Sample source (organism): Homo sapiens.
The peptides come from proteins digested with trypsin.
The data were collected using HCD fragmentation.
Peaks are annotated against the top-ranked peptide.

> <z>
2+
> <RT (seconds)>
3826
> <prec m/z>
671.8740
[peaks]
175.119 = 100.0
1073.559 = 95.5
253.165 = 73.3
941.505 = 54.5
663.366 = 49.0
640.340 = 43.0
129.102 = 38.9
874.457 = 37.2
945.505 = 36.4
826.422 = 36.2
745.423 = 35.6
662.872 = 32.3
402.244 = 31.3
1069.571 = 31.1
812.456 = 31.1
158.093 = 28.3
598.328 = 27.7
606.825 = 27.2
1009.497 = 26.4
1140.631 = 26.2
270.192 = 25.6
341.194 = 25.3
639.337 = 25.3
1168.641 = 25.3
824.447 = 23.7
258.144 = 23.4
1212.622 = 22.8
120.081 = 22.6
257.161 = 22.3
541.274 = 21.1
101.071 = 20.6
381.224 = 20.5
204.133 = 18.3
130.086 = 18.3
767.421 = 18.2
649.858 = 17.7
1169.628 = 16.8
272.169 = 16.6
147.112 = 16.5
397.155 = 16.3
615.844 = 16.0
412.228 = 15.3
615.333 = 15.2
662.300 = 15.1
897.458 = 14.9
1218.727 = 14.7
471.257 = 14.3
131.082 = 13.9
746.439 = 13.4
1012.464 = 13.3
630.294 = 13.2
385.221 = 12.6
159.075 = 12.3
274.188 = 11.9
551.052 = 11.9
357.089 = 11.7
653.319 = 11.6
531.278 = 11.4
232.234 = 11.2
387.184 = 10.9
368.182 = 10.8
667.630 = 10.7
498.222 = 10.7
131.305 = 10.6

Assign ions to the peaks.
y1 at 175.119 | y2 at 274.188 | y3 at 402.244 | y6 at 745.423 | y7 at 874.457 | y8 at 945.505 | y9 at 1073.559 | y10++ at 615.333 | b2 at 270.192 | b5 at 598.328 | b7 at 812.456 | b8 at 941.505 | b8++ at 471.257 | b9 at 1069.571 | b10 at 1168.641 | y1-NH3 at 158.093 | y2-NH3 at 257.161 | y3-NH3 at 385.221 | y10-NH3 at 1212.622 | y10-NH3++ at 606.825 | b2-NH3 at 253.165 | b3-NH3 at 381.224 | b6-H2O++ at 341.194 | a10 at 1140.631 | parent-H2O++ at 662.872 | parent-NH3++ at 663.366 | Q immonium at 101.071

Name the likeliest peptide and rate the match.
IRQAETLEQVR
ID confidence: confident